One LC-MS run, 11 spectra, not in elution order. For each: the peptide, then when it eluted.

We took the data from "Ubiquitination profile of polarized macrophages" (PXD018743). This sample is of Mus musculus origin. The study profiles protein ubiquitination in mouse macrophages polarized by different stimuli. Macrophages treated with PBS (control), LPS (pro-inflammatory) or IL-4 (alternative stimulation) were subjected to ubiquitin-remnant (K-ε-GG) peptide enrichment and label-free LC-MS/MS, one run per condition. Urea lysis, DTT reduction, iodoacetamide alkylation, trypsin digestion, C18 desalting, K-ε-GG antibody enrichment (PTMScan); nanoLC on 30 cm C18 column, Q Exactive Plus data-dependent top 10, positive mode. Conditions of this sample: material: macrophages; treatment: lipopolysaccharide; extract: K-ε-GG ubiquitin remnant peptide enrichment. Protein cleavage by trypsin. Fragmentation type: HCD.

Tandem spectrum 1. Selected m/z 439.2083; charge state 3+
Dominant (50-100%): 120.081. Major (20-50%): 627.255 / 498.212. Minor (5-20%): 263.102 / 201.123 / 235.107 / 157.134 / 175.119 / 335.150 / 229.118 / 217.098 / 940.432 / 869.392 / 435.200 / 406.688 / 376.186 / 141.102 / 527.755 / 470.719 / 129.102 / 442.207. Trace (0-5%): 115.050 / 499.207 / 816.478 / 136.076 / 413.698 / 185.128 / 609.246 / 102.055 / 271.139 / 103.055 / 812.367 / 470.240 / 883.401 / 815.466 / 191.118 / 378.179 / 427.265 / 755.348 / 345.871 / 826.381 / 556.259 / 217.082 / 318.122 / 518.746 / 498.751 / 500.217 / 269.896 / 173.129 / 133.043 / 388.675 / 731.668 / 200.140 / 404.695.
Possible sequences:
1. FDLAK[+114.0429]EYC[+57.0215]R - 99%
Fragment annotation: F immonium = 120.081 | y4 = 627.255 | y3 = 498.212 | b2 = 263.102 | internal DL-CO = 201.123 | a2 = 235.107 | internal LA-CO = 157.134 | y1 = 175.119 | y2 = 335.150 | internal DL = 229.118 | y6 = 940.432 | y5 = 869.392 | y5++ = 435.200 | b3 = 376.186 | y6++ = 470.719 | Y immonium = 136.076 | internal LA = 185.128 | y4-H2O = 609.246 | E immonium = 102.055 | internal LAK[+114.0429] = 427.265 | y2-NH3 = 318.122 | y7-NH3++ = 518.746 | C(cam) immonium = 133.043
RT: 44.5 min

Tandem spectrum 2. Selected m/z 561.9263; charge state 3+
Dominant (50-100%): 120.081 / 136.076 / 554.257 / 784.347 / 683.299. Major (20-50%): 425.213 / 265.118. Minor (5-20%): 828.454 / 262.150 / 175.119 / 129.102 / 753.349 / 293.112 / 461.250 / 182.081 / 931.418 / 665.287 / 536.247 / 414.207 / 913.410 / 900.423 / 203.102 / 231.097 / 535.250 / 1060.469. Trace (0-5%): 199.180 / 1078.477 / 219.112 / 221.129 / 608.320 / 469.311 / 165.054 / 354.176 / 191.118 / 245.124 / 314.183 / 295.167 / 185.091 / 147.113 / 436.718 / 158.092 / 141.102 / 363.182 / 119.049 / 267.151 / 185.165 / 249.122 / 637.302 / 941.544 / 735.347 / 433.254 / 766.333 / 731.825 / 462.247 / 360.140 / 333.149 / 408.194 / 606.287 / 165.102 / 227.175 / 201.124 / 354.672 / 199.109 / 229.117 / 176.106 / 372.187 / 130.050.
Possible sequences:
1. YEK[+114.0429]AFFTEEYSR - 99%
Fragment annotation: F immonium = 120.081 | Y immonium = 136.076 | y4 = 554.257 | y6 = 784.347 | y5 = 683.299 | y3 = 425.213 | a2 = 265.118 | y2 = 262.150 | y1 = 175.119 | b5 = 753.349 | b2 = 293.112 | internal K[+114.0429]AF = 461.250 | y7 = 931.418 | y5-H2O = 665.287 | y4-H2O = 536.247 | y7-H2O = 913.410 | b6 = 900.423 | internal TE-CO = 203.102 | internal TE = 231.097 | b3 = 535.250 | y8-H2O = 1060.469 | y8 = 1078.477 | internal AF = 219.112 | internal FT-CO = 221.129 | internal K[+114.0429]AFF = 608.320 | internal EK[+114.0429]-H2O = 354.176 | internal AF-CO = 191.118 | y2-NH3 = 245.124 | internal K[+114.0429]A = 314.183 | y1-NH3 = 158.092 | internal FT = 249.122 | b5-H2O = 735.347 | y6-H2O = 766.333 | internal TEE = 360.140 | y5-H2O++ = 333.149 | b4 = 606.287 | internal EK[+114.0429] = 372.187
RT: 50.4 min

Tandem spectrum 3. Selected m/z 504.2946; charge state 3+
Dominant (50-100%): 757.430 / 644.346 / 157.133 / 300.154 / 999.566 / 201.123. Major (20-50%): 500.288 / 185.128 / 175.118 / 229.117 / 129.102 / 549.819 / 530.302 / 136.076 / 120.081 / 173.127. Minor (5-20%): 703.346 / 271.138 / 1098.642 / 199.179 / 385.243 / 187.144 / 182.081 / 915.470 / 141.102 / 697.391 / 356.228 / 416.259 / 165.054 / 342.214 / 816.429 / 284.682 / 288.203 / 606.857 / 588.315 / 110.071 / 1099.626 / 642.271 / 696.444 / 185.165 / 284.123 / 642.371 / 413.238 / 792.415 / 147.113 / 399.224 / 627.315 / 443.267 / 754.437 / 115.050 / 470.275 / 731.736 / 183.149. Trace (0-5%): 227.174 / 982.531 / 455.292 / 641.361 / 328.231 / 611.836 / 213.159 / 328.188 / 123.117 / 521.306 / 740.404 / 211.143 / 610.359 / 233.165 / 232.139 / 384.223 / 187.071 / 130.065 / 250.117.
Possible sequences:
1. LADIVK[+114.0429]INNQLR - 99%
Fragment annotation: y6 = 757.430 | y5 = 644.346 | a2 = 157.133 | b3 = 300.154 | y7 = 999.566 | internal DI-CO = 201.123 | y7++ = 500.288 | b2 = 185.128 | y1 = 175.118 | internal DI = 229.117 | y8++ = 549.819 | y4 = 530.302 | y8 = 1098.642 | a4 = 385.243 | internal K[+114.0429]I = 356.228 | y3 = 416.259 | internal VK[+114.0429] = 342.214 | y2 = 288.203 | internal IV-CO = 185.165 | b4 = 413.238 | internal ADIV = 399.224 | y5-NH3 = 627.315 | b6 = 754.437 | y7-NH3 = 982.531 | internal IVK[+114.0429] = 455.292 | internal K[+114.0429]I-CO = 328.231 | internal IV = 213.159 | internal DIV = 328.188 | y6-NH3 = 740.404 | internal AD = 187.071
RT: 49.9 min

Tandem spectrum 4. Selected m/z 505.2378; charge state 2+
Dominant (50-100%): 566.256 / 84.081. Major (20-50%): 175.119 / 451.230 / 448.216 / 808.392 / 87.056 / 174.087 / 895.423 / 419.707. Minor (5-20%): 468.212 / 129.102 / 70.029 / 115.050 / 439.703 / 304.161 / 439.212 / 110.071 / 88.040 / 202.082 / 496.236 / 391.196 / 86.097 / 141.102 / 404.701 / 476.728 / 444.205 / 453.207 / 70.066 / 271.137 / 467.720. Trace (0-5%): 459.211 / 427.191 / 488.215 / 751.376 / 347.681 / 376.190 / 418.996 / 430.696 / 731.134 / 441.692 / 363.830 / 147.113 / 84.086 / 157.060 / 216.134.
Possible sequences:
1. NSK[+114.0429]DFER - 99%
Fragment annotation: y4 = 566.256 | y1 = 175.119 | y3 = 451.230 | y6++ = 448.216 | y5 = 808.392 | a1 = 87.056 | a2 = 174.087 | y6 = 895.423 | y6-NH3++ = 439.703 | y2 = 304.161 | y6-H2O++ = 439.212 | D immonium = 88.040 | b2 = 202.082 | parent-H2O++ = 496.236 | y5++ = 404.701 | b3-NH3 = 427.191
RT: 19.8 min

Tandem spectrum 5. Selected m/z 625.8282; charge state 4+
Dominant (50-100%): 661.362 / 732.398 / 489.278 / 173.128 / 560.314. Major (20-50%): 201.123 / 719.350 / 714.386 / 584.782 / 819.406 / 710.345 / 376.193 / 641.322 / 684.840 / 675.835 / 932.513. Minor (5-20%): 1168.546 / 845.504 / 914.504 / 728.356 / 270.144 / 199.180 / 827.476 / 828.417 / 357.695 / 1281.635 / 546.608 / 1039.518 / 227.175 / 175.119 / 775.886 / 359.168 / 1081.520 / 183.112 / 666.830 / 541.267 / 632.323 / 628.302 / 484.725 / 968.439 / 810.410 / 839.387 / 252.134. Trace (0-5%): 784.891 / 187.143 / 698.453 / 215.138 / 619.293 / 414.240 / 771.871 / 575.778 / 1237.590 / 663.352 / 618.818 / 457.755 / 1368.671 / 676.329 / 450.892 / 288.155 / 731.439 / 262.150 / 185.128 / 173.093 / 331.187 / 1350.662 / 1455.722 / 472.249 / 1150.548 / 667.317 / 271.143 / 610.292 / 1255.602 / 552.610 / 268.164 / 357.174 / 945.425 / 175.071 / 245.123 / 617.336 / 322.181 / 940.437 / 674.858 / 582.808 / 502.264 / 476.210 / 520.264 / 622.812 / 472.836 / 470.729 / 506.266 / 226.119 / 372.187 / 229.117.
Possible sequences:
1. TVK[+114.0429]ESHGSVELSSLSLATAINSR - 99%
Fragment annotation: y6 = 661.362 | y7 = 732.398 | y4 = 489.278 | a2 = 173.128 | y5 = 560.314 | b2 = 201.123 | b13-H2O++ = 719.350 | y7-H2O = 714.386 | b10++ = 584.782 | b15-H2O++ = 819.406 | y3 = 376.193 | b11++ = 641.322 | b12++ = 684.840 | b12-H2O++ = 675.835 | y9 = 932.513 | b10 = 1168.546 | y9-H2O = 914.504 | b13++ = 728.356 | internal LSS-H2O = 270.144 | y8-H2O = 827.476 | b15++ = 828.417 | y7-H2O++ = 357.695 | b11 = 1281.635 | b9 = 1039.518 | y1 = 175.119 | b14-H2O++ = 775.886 | y3-NH3 = 359.168 | b2-H2O = 183.112 | b11-H2O++ = 632.323 | b14++ = 784.891 | y8-H2O++ = 414.240 | b10-H2O++ = 575.778 | y9-H2O++ = 457.755 | b12 = 1368.671 | b12-NH3++ = 676.329 | internal LSS = 288.155 | y2 = 262.150 | internal LA = 185.128 | internal AT = 173.093 | y6++ = 331.187 | b12-H2O = 1350.662 | b13 = 1455.722 | y4-NH3 = 472.249 | b10-H2O = 1150.548 | b15+++ = 552.610 | internal SS = 175.071 | y2-NH3 = 245.123 | y6-H2O++ = 322.181 | b8 = 940.437 | b9++ = 520.264 | b8++ = 470.729 | internal K[+114.0429]E = 372.187 | internal VE = 229.117
RT: 58.1 min

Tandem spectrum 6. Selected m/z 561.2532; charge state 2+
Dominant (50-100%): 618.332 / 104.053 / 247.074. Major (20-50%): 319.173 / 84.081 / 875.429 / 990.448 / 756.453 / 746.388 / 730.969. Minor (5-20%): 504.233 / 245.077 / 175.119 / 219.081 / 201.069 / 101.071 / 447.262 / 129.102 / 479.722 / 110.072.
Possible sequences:
1. MDEQGK[+114.0429]GSR - 99%
Fragment annotation: y5 = 618.332 | M immonium = 104.053 | b2 = 247.074 | y3 = 319.173 | y7 = 875.429 | y8 = 990.448 | y6 = 746.388 | internal DE = 245.077 | y1 = 175.119 | a2 = 219.081 | Q immonium = 101.071
RT: 15.8 min

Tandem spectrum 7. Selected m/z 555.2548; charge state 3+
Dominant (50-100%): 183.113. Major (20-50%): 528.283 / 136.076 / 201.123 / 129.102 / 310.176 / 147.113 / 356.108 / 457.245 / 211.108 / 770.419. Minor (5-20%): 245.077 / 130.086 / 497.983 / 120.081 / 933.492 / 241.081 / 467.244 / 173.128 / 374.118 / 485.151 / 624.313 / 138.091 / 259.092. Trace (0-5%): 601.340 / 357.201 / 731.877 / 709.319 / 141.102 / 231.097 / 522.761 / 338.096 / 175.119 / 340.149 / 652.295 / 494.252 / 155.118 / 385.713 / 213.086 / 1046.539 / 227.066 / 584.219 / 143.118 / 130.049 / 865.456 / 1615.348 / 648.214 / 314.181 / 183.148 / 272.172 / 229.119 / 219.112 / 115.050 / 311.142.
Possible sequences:
1. EVEEDEYK[+114.0429]AFYK - 99%
Fragment annotation: y4 = 528.283 | Y immonium = 136.076 | a2 = 201.123 | y1-H2O = 129.102 | y2 = 310.176 | y1 = 147.113 | internal EED-H2O = 356.108 | y3 = 457.245 | b2-H2O = 211.108 | y5 = 770.419 | internal ED = 245.077 | y1-NH3 = 130.086 | F immonium = 120.081 | y6 = 933.492 | internal EE-H2O = 241.081 | y6++ = 467.244 | internal EED = 374.118 | internal YK[+114.0429]AF = 624.313 | internal EE = 259.092 | y10-H2O++ = 709.319 | internal EE-CO = 231.097 | y7-H2O++ = 522.761 | b3-H2O = 340.149 | y5++ = 385.713 | internal ED-H2O = 227.066 | b5-H2O = 584.219 | internal K[+114.0429]A = 314.181 | b2 = 229.119 | internal AF = 219.112
RT: 47.5 min

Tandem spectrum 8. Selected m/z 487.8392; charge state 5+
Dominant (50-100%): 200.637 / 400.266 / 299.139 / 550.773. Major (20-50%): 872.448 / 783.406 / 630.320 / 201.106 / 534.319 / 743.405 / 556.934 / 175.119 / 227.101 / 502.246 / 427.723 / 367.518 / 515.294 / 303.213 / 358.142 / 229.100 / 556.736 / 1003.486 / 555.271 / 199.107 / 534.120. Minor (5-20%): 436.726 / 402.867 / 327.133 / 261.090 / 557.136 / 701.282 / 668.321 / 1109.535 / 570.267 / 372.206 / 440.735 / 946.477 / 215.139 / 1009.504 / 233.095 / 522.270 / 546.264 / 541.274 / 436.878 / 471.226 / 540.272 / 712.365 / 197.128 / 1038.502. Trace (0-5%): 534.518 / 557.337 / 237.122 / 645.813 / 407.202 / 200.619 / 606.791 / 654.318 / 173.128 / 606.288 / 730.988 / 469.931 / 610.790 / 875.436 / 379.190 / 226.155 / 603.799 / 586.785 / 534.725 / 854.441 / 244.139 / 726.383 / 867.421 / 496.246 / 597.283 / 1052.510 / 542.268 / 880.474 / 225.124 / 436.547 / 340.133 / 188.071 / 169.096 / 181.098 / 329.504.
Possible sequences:
1. YYSRPK[+114.0429]EAPEPMELDDPKR - 99%
Fragment annotation: y3++ = 200.637 | y3 = 400.266 | a2 = 299.139 | y9++ = 550.773 | y7 = 872.448 | y5 = 630.320 | internal PM-CO = 201.106 | y6 = 743.405 | y1 = 175.119 | internal PE = 227.101 | y8++ = 502.246 | y7-H2O++ = 427.723 | y9+++ = 367.518 | y4 = 515.294 | y2 = 303.213 | internal EPM = 358.142 | internal PM = 229.100 | y8 = 1003.486 | b8++ = 555.271 | internal PE-CO = 199.107 | y7++ = 436.726 | b9+++ = 402.867 | b2 = 327.133 | internal ME = 261.090 | internal PMELDD = 701.282 | b10++ = 668.321 | b8 = 1109.535 | b4 = 570.267 | y6++ = 372.206 | internal ME-CO = 233.095 | b8-H2O++ = 546.264 | internal PMEL = 471.226 | b7 = 1038.502 | internal YSR = 407.202 | y10-H2O++ M+1 = 606.791 | y10-H2O++ = 606.288 | internal PK = 226.155 | b9++ = 603.799 | y7-H2O = 854.441 | internal SR = 244.139 | y6-NH3 = 726.383 | a4 = 542.268 | internal EPM-H2O = 340.133 | internal AP = 169.096
RT: 38.1 min

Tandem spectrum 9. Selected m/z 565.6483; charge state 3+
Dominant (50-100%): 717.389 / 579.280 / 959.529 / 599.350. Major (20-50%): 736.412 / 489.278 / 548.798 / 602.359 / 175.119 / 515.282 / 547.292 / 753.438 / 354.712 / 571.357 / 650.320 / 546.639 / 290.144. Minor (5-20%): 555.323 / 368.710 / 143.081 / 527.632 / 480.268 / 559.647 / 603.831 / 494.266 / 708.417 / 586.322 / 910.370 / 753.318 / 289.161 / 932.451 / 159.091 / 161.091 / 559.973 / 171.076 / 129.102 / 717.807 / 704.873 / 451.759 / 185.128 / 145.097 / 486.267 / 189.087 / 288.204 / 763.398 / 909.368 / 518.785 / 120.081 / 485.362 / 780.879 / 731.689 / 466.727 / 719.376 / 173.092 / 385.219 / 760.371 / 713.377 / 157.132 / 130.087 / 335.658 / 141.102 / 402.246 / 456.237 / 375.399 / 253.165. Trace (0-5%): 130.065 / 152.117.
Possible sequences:
1. LRDTLHK[+114.0429]DLSNIR - 99%
Fragment annotation: y6 = 717.389 | y7 = 959.529 | b5 = 599.350 | b6 = 736.412 | y4 = 489.278 | y8++ = 548.798 | y5 = 602.359 | y1 = 175.119 | b8++ = 547.292 | a5 = 571.357 | b6++ = 368.710 | y7++ = 480.268 | parent-H2O+++ = 559.647 | b9++ = 603.831 | a6 = 708.417 | parent-NH3+++ = 559.973 | b4 = 486.267 | y2 = 288.204 | b6-NH3 = 719.376 | b3 = 385.219 | y11++ = 713.377 | y3 = 402.246 | b2-NH3 = 253.165
RT: 36.7 min

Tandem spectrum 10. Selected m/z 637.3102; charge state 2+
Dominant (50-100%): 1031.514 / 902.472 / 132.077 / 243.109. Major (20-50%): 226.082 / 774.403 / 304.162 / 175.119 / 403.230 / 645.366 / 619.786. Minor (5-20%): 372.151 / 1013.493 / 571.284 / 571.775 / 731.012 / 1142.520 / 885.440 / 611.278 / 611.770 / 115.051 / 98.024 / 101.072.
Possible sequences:
1. NQEQEK[+114.0429]VER - 99%
Fragment annotation: y7 = 1031.514 | y6 = 902.472 | b2 = 243.109 | b2-NH3 = 226.082 | y5 = 774.403 | y2 = 304.162 | y1 = 175.119 | y3 = 403.230 | y4 = 645.366 | b3 = 372.151 | y7-H2O = 1013.493 | y8-H2O++ = 571.284 | y8-NH3++ = 571.775 | y6-NH3 = 885.440 | Q immonium = 101.072
RT: 17.8 min

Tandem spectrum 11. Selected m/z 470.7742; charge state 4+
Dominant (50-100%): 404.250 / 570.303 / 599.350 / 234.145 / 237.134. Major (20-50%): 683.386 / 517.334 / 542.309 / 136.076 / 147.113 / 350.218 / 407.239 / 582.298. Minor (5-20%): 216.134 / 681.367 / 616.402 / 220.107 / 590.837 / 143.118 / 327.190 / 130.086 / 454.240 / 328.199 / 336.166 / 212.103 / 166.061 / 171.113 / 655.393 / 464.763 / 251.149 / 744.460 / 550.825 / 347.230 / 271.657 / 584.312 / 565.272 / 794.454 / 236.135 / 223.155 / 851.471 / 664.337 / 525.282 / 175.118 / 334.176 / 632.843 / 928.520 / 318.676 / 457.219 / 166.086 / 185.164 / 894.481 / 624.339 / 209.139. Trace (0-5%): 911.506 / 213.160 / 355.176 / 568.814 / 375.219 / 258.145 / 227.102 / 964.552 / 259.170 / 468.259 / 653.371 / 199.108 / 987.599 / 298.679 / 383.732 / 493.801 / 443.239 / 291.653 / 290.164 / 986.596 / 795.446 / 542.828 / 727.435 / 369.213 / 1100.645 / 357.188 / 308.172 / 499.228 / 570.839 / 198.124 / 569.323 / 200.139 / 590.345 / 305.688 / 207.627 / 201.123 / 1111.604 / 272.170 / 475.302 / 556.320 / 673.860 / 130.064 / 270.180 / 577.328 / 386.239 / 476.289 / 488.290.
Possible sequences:
1. VHIGYLPNK[+114.0429]QVLGLSK - 99%
Fragment annotation: y4 = 404.250 | b5 = 570.303 | y10++ = 599.350 | y2 = 234.145 | b2 = 237.134 | b6 = 683.386 | y5 = 517.334 | y9-NH3++ = 542.309 | Y immonium = 136.076 | y1 = 147.113 | b3 = 350.218 | b4 = 407.239 | internal PNK[+114.0429]Q = 582.298 | y2-H2O = 216.134 | internal PNK[+114.0429]QV = 681.367 | y6 = 616.402 | y10-NH3++ = 590.837 | internal IG-CO = 143.118 | y1-NH3 = 130.086 | internal PNK[+114.0429] = 454.240 | internal PN = 212.103 | internal IG = 171.113 | a6 = 655.393 | internal HI = 251.149 | y7 = 744.460 | y9++ = 550.825 | y3 = 347.230 | internal NK[+114.0429]QV = 584.312 | internal PNK[+114.0429]QVL = 794.454 | internal HI-CO = 223.155 | internal IGY = 334.176 | b10++ = 632.843 | internal VL-CO = 185.164 | b8 = 894.481 | a2 = 209.139 | internal VL = 213.160 | b9++ = 568.814 | internal GLS = 258.145 | y5++ = 259.170 | y8 M+1 = 987.599 | y8++ = 493.801 | y8 = 986.596 | y7-NH3 = 727.435 | y9 = 1100.645 | internal NK[+114.0429] = 357.188 | internal HIG = 308.172 | y10-H2O++ = 590.345 | internal LS = 201.123 | b11-NH3++ = 673.860 | internal VLG = 270.180 | y4-H2O = 386.239
RT: 54.0 min